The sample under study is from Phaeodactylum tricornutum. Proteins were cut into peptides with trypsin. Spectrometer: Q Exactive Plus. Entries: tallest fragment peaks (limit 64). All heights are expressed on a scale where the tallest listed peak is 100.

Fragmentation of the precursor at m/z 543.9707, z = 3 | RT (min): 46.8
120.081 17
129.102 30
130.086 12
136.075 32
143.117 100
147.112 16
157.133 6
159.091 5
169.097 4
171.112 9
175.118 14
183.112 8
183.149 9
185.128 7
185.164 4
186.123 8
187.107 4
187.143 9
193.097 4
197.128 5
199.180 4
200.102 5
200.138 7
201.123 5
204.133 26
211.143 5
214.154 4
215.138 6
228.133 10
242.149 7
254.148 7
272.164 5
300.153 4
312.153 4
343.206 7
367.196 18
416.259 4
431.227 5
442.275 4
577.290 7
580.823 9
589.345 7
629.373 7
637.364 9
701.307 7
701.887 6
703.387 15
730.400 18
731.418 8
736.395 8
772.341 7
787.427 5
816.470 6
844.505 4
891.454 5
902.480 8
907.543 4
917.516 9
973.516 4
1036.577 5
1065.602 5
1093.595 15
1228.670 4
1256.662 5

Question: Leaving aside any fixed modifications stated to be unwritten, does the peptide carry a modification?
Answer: Yes, this peptide has carbamidomethylation on the N-terminus.

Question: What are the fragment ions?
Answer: a1 at 143.117, immonium Y at 136.075, y1-H2O at 129.102, y2 at 204.133, y13++ at 730.400, y3 at 367.196, y1 at 147.112, y1-NH3 at 130.086, b2 at 228.133, b1 at 171.112, y11++ at 637.364, int. PL-CO at 183.149, y10++ at 580.823, y2-H2O at 186.123, a2 at 200.138, y12++ at 701.887, y8 at 891.454, int. PL at 211.143, int. GEL at 300.153, y2-NH3 at 187.107

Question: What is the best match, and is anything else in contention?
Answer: [+57.0215]-LGELLRPLNAEYGK
Probability correct: 85%

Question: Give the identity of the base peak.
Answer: The peak at m/z 143.117 is the ion a1, which here means the first residue (L), charge 1+, minus CO.

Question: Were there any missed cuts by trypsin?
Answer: It has none.

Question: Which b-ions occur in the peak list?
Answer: b1 and b2.

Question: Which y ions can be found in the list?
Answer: y1, y2, y3, y8, y10, y11, y12 and y13.